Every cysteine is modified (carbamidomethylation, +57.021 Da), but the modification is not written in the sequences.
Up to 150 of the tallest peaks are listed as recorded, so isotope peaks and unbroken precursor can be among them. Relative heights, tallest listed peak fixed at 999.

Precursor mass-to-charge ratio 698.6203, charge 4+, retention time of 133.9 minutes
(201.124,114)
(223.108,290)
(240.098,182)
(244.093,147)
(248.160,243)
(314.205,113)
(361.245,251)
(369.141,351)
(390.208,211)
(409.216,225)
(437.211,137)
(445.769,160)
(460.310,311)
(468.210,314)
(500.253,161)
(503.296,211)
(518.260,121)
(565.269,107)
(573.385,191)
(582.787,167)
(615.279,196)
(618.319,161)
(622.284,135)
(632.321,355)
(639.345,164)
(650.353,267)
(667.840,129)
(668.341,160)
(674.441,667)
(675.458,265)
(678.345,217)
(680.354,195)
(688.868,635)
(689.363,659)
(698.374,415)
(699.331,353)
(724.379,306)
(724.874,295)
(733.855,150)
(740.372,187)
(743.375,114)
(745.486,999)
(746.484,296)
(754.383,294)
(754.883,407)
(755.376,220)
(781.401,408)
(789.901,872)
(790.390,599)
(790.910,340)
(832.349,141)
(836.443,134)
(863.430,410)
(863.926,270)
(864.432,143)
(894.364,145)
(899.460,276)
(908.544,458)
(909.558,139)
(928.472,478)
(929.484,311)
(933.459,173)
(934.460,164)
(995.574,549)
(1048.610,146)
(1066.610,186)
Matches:
* ADLHQLKDNEVLMAFASYATIVLTK (almost certain)
Calculated monoisotopic mass: 2790.4626 Da | Bonds covered: 18 of 24 | Measured neutral mass: 2790.452 Da | Cleavage: one end was not made by the enzyme | Stretches of unproven order: A1-H4, K7-N9, T24-K25
Ions assigned: 244.093 internal NE, 248.160 y2, 314.205 internal TIV, 361.245 y3, 409.216 a4, 437.211 b4, 445.769 y8-H2O++, 460.310 y4, 518.260 b9++, 565.269 b5, 573.385 y5, 582.787 b10++, 632.321 b11++, 674.441 y6, 678.345 b6, 680.354 b12-NH3++, 688.868 b12++, 740.372 b20+++, 745.486 y7, 746.484 y7 M+1, 754.383 b13++, 754.883 b13++ M+1, 781.401 b14-NH3++, 789.901 b14++, 863.430 b15++, 863.926 b15++ M+1, 864.432 b15++ M+2, 908.544 y8, 933.459 b17-H2O++, 995.574 y9, 1048.610 y10-H2O, 1066.610 y10

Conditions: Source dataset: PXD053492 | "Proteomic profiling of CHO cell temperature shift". The material is from Cricetulus griseus. The sample: strain: CHO-K1 (monoclonal antibody producing); material: cells; medium: SFM-II; treatment: 37 °C (no shift). The peptides result from digestion with trypsin. Tandem mass spectra were obtained on Orbitrap Eclipse by means of HCD fragmentation.